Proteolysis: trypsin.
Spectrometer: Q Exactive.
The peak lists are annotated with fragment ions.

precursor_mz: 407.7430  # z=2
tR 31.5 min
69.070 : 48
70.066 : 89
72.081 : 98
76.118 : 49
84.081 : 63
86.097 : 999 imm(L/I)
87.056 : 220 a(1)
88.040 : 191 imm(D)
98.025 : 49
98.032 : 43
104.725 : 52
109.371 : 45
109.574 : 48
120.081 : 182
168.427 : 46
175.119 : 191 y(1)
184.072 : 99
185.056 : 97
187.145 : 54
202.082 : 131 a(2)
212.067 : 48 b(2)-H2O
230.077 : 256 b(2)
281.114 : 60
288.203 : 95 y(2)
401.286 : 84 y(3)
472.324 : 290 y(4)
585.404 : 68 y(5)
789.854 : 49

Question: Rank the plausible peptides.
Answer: NDIALLR
Confidence in the match: 99%
Also possible: n/a

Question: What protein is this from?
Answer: CLIP domain-containing serine protease 2-like isoform X1 (LOC103515258, A0A3Q0JAT2), residues 167 to 173; the same sequence is also encoded elsewhere (other genes: 4).

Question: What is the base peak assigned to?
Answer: Ion imm(L/I) is the peak at m/z 86.097: the immonium ion of leucine or isoleucine.

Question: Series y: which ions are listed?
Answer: y1, y2, y3, y4 and y5.

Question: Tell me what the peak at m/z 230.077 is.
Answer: The identity of the m/z 230.077 peak is b(2): the first 2 residues (ND), charge 1+.